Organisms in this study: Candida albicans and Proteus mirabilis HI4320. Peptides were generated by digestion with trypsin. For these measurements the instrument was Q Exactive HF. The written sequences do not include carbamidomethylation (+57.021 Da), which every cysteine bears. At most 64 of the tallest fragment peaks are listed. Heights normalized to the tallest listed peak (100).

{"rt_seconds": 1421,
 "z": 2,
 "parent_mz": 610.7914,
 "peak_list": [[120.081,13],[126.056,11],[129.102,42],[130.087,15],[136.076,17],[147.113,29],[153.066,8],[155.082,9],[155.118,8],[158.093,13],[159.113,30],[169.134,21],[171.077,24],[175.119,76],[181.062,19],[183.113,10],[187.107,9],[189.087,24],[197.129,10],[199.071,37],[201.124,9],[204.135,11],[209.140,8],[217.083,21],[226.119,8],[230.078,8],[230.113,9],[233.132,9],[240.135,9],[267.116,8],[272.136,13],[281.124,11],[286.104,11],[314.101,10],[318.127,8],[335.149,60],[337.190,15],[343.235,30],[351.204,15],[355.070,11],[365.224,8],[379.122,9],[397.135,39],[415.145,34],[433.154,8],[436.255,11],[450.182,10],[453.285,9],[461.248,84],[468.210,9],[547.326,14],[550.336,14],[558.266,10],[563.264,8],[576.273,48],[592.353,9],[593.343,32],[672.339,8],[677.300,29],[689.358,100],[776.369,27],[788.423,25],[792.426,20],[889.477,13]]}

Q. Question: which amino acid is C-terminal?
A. R (arginine).

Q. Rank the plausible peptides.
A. ESDTVIDTANR
Confidence: very high, 99%

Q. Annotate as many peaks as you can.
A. 158.093 is y1-NH3, 175.119 is y1, 183.113 is internal TV-H2O, 189.087 is a2, 199.071 is b2-H2O, 201.124 is internal TV, 217.083 is b2, 272.136 is y2-NH3, 314.101 is b3-H2O, 415.145 is b4-H2O, 433.154 is b4, 461.248 is y4, 558.266 is y5-H2O, 576.273 is y5, 672.339 is y6-NH3, 689.358 is y6, 788.423 is y7, 889.477 is y8